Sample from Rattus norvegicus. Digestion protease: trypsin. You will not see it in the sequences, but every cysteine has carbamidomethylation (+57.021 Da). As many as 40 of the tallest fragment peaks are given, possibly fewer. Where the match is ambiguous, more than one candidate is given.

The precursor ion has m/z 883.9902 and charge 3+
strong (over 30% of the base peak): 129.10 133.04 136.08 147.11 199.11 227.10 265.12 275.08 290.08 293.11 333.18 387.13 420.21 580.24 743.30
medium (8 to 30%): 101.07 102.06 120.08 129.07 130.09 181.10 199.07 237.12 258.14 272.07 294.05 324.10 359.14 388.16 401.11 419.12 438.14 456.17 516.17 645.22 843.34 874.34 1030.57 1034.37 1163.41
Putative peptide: YEYCNIPECEEECMYCSGEK (prob. 99%)
PTMs: only the fixed ones
Chemical formula: C108H156N26O42S5
Theoretical neutral mass: 2648.9474 Da
Share of listed intensity explained: 87%
Bond coverage: 11 of 19
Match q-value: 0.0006
From protein: Plasminogen (Plg, Q01177)
Measured neutral mass: 2648.949 Da
Stretches of unproven order: Y1-E2, C4-I6, P7-E11, G18-E19
Fragment matches:
Imm-Y	136.08
Imm-C(cam)	133.04
internal-PE	227.10
y5	580.24
internal-PE-CO	199.11
b2	293.11
y4	420.21
y6	743.30
internal-PEC	387.13
a2	265.12
internal-CN	275.08
y1-H2O	129.10
y1	147.11
y3	333.18
internal-EC	290.08
internal-YC	324.10
y8	1034.37
y7	874.34
Imm-E	102.06
internal-ECE	419.12
y1-NH3	130.09
internal-YCN	438.14
y9	1163.41
internal-EC-H2O	272.07
internal-PECEE	645.22
internal-PECE	516.17
b6	843.34
internal-CNI	388.16
y2-H2O	258.14
internal-ECE-H2O	401.11
b3	456.17